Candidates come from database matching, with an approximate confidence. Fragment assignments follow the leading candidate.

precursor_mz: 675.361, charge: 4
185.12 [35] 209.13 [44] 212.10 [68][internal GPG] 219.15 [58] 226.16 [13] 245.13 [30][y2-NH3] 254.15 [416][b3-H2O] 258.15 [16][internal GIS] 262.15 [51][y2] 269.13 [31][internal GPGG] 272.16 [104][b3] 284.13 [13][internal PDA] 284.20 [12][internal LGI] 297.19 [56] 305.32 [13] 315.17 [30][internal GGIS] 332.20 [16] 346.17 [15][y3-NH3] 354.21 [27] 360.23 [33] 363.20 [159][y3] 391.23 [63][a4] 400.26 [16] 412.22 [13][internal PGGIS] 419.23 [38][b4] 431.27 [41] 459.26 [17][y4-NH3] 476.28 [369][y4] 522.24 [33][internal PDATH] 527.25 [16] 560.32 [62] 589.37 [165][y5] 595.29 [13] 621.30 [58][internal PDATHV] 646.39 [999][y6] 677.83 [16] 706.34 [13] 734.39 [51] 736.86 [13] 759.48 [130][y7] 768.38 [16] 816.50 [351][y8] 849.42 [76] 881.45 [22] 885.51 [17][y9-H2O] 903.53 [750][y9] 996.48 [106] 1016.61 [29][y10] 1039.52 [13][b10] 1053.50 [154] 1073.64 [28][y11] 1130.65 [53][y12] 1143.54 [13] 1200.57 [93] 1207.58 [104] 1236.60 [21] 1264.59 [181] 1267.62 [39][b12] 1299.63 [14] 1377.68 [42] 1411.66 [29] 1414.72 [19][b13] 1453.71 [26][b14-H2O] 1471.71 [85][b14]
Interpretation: ATVFPDATHVLDFGPGGISGLGILTSR [near certain]
PTMs: none
Molecular formula: C122H192N32O37
Theoretical neutral mass: 2697.4126 Da
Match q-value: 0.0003

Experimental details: In terms of species, the sample is from Verticillium dahliae JR2. Sample details: strain: JR2; material: mycelium; medium: potato dextrose medium; time: 72 h growth; extract: GFP-Trap affinity pull-down. Protease: trypsin. Data acquired on Q Exactive HF. These are deconvoluted peaks, so an ion of higher charge, the precursor included, can appear at its 1+ m/z.